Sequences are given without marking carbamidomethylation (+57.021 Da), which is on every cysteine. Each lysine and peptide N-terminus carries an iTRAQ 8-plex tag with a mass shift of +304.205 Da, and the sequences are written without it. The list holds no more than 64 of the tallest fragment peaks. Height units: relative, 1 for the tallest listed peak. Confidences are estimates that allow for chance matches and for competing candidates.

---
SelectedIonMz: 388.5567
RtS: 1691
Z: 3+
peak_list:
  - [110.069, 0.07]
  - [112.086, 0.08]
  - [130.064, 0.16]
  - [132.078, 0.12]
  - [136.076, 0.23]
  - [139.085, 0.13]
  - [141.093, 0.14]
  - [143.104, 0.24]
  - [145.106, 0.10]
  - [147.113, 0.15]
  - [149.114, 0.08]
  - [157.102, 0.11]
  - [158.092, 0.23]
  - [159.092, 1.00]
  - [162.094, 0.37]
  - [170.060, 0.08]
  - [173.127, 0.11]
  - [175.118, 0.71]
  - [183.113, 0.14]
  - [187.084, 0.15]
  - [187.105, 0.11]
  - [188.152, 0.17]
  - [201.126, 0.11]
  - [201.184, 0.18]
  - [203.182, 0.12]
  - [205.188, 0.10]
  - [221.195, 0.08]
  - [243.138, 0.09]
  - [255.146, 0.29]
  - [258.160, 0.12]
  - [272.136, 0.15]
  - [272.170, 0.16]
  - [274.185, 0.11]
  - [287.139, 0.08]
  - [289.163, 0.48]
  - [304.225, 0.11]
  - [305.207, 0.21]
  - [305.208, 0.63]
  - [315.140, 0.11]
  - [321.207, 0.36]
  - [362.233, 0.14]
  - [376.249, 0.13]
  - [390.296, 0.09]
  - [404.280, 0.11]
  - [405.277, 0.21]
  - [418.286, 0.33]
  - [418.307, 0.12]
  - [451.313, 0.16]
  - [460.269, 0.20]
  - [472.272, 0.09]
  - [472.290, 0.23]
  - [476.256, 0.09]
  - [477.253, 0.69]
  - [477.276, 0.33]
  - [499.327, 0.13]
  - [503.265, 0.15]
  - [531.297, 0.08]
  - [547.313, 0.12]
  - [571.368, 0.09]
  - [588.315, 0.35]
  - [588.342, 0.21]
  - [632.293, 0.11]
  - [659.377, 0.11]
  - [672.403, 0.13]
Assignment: GDVGAWVR, 0.90
Theoretical neutral mass: 1162.6402 Da
Mass error: +7.0 ppm
Bond coverage: 7 of 7
Source protein: Tubulin-specific chaperone D (TBCD, A0ABI7WK70)
Taxon: Felis catus
Measured neutral mass: 1162.648 Da
What each peak is: imm W at 159.092, y(1) at 175.118, b(2) at 477.253, tag ion at 305.208, y(5) at 588.315, y(1)-NH3 at 158.092, y(3) at 460.269, b(1) at 362.233, y(2) at 274.185, imm R-NH3 at 112.086, y(4) at 531.297

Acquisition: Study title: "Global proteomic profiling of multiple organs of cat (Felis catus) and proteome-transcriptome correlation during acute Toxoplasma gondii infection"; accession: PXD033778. Organism of origin: Felis catus. Sample conditions: time: 7 days post-infection. The proteins were cleaved with trypsin. What were the spectra measured on? TripleTOF 5600.